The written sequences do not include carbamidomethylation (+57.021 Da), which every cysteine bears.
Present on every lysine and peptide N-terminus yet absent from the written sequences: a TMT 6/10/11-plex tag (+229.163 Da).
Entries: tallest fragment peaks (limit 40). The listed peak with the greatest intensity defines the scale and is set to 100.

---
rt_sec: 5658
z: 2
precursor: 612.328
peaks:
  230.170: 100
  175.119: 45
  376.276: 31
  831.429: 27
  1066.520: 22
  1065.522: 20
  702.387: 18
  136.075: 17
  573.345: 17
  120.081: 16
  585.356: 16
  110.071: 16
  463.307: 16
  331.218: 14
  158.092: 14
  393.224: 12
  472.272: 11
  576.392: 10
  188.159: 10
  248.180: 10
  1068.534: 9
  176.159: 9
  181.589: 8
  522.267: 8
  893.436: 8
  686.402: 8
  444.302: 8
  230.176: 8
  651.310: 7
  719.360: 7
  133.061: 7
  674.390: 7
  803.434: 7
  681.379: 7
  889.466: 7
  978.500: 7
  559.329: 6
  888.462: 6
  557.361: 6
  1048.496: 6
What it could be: {"TLEEEFAR": "high, 99%"}
Modified residues: only the fixed ones
Elemental formula: C51[13C]4H87N12[15N]O18
Calculated mass: 1222.6397 Da
Backbone bonds with an ion: 7 of 7
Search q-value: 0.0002
Observed mass: 1222.641 Da
Order taken from the database: none
Marked peaks:
120.081: immonium F
158.092: y(1)-NH3
175.119: y(1)
230.170: cleaved tag
331.218: b(1)
393.224: y(3)
444.302: b(2)
522.267: y(4)
573.345: b(3)
651.310: y(5)
674.390: a(4)
702.387: b(4)
803.434: a(5)
831.429: b(5)
893.436: y(7)
978.500: b(6)
Probable co-eluting peptide: QGGITSDQAAVISK (3+), giving y(1) 376.276, y(2) 463.307, b(3) 472.272, y(3) 576.392, b(4) 585.356, b(5) 686.402, b(7) 888.462

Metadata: The sample was sourced from Sus scrofa domesticus. Experimental condition: material: lung tissue; tmt mix: control and hydrogen sulfide inhalation lung samples; fraction: fraction 4. Digestion: trypsin. Fragmentation was carried out by HCD, with Orbitrap Fusion Lumos as the instrument.